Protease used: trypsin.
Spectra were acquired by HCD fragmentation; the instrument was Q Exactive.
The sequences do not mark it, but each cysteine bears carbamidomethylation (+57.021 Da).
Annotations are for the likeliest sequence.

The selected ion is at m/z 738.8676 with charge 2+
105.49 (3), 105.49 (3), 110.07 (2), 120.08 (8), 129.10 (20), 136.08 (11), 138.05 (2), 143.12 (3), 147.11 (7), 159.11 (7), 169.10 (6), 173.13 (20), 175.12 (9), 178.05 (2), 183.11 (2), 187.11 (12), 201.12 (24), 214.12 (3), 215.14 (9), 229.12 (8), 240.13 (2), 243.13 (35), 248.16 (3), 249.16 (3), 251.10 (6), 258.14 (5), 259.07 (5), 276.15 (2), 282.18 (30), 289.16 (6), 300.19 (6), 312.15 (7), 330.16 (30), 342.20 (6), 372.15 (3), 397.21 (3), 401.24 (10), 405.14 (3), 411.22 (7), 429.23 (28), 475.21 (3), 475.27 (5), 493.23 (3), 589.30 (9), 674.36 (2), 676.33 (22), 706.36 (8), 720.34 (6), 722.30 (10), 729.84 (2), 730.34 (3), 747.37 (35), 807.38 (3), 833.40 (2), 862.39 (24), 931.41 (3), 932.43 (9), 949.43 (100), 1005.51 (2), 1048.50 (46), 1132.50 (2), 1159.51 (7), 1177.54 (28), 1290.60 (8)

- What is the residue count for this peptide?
  Its length is 14 residues.

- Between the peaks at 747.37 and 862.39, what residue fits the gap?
  The step is 115.02; aspartate (D) has residue mass 115.03 and matches it.

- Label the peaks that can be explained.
  y1 at 175.12; y2 at 289.16; y5 at 589.30; y6 at 676.33; y7 at 747.37; y8 at 862.39; y9 at 949.43; y10 at 1048.50; y11 at 1177.54; b2 at 187.11; b3 at 300.19; b4 at 429.23; y7-NH3 at 730.34; y9-H2O at 931.41; b2-H2O at 169.10; b3-H2O at 282.18; b4-H2O at 411.22; a2 at 159.11; a4 at 401.24; int. SL-CO at 173.13; int. SL-H2O at 183.11; int. SL at 201.12; int. VN at 214.12; int. LE-CO at 215.14; int. EV at 229.12; int. LE at 243.13; int. SLE-H2O at 312.15; int. SLE at 330.16; int. LEV at 342.20

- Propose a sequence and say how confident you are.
  VSLEVSDASNSVNR
Confidence: very strong
Runners-up: nothing close

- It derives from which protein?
  Uncharacterized protein (DDB_G0278047, Q54YW3, Dictyostelium discoideum), residues 307 to 320.

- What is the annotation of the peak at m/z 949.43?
  The peak at m/z 949.43 belongs to y9, i.e. the last 9 residues (SDASNSVNR), charge 1+.

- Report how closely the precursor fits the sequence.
  The m/z should be 738.8681 in theory, so the error is -0.6 ppm.

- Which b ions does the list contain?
  b2, b3 and b4.